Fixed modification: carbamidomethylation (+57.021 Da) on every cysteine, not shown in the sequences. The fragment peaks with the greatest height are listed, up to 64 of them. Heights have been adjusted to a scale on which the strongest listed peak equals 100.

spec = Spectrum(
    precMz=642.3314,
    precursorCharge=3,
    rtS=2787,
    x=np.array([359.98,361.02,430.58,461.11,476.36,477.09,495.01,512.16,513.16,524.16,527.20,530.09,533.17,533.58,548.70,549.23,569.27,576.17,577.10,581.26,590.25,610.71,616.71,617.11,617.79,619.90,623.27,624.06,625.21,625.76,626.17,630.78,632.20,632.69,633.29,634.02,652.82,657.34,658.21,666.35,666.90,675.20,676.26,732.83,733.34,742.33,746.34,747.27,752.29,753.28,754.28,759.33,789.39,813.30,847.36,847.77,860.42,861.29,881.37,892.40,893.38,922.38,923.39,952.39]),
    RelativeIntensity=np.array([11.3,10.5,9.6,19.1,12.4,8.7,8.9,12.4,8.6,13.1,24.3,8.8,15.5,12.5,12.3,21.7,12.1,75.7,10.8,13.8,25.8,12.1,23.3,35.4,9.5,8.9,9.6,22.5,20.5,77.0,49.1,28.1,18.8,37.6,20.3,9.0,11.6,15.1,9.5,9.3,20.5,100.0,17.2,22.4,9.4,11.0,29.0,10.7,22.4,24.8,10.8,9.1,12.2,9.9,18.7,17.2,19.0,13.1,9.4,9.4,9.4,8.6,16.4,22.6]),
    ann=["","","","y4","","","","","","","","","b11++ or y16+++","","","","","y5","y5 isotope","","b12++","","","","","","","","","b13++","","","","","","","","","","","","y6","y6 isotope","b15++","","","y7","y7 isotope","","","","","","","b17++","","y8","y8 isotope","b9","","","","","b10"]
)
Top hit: LNTSHAASVALNAVDTQGR
Match confidence: confident
Mods: none
Error: -2.0 ppm
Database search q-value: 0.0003
Protein: DUF4159 domain-containing protein (HLI17_18405, A0A7Y2R6F0)
Position in protein: 242-260

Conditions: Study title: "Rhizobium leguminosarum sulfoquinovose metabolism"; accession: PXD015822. Sample from Rhizobium cf. leguminosarum. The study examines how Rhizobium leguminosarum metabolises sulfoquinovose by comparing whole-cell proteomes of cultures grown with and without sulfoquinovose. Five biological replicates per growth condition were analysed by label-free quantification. Sample details: material: whole cell lysate; treatment: sulfoquinovose. Proteolysis: trypsin. MS instrument: LTQ Orbitrap Elite | fragmentation: CID. Low-resolution MS/MS; allow 0.5 m/z on fragment masses.